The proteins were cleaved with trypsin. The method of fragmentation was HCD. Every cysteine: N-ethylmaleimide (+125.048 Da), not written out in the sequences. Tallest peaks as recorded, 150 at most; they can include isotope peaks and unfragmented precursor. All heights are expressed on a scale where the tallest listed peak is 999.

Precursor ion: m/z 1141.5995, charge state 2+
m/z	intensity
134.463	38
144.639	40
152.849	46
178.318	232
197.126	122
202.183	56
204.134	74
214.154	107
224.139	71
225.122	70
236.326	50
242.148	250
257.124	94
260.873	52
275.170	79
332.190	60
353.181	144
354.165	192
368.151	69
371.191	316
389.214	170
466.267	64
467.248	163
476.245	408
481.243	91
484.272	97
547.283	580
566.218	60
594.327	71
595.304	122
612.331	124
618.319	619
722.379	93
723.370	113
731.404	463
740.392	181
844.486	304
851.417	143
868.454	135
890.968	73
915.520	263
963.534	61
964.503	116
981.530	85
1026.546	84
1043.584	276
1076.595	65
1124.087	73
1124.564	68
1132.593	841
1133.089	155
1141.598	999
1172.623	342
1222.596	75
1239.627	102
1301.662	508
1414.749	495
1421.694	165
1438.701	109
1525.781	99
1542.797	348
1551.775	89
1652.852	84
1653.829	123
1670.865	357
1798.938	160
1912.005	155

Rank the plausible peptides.
1. QLELQQQLEEQALLAASGGAGK	near certain, 99%

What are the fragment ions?
204.134: y2; 214.154: a2; 224.139: b2-H2O; 225.122: b2-NH3; 242.148: b2; 257.124: internal QQ; 275.170: y3; 332.190: y4; 353.181: b3-H2O; 354.165: b3-NH3; 371.191: b3; 389.214: y5; 466.267: b4-H2O; 467.248: b4-NH3; 476.245: y6; 484.272: b4; 547.283: y7; 594.327: b5-H2O; 595.304: b5-NH3; 612.331: b5; 618.319: y8; 722.379: b6-H2O; 723.370: b6-NH3; 731.404: y9; 740.392: b6; 844.486: y10; 851.417: b7-NH3; 868.454: b7; 890.968: y18-H2O^2; 915.520: y11; 963.534: b8-H2O; 964.503: b8-NH3; 981.530: b8; 1026.546: y12-NH3; 1043.584: y12; 1132.593: precursor-H2O^2; 1133.089: precursor-H2O^2 13C; 1141.598: precursor^2; 1172.623: y13; 1222.596: b10-NH3; 1239.627: b10; 1301.662: y14; 1414.749: y15; 1421.694: b12-NH3; 1438.701: b12; 1525.781: y16-NH3; 1542.797: y16; 1551.775: b13; 1652.852: y17-H2O; 1653.829: y17-NH3; 1670.865: y17; 1798.938: y18; 1912.005: y19

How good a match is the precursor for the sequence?
We calculate m/z 1141.6030, so the error is -3.0 ppm.